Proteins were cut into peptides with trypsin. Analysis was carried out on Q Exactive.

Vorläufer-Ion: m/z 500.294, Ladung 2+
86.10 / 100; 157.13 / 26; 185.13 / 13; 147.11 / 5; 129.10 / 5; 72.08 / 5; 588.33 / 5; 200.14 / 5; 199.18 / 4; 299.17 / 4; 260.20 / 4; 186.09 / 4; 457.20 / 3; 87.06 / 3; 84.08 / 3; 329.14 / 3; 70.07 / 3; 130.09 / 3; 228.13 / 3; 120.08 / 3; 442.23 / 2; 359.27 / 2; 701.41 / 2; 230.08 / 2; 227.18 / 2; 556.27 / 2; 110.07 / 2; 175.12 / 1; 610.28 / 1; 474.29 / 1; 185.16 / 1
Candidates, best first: {"IANINDVLK": 0.99}
Modified residues: none
Formula: C44H78N12O14
Intensity explained: 91%
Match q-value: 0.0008
Marked peaks:
- 86.10: imm L/I
- 157.13: a2
- 185.13: b2
- 147.11: y1
- 129.10: y1-H2O
- 72.08: imm V
- 588.33: y5
- 200.14: int NI-CO
- 299.17: b3
- 260.20: y2
- 186.09: int AN
- 457.20: int NIND
- 87.06: imm N
- 84.08: imm K-NH3
- 329.14: int NDV
- 130.09: y1-NH3
- 228.13: int NI
- 442.23: int INDV
- 359.27: y3
- 701.41: y6
- 230.08: int ND
- 474.29: y4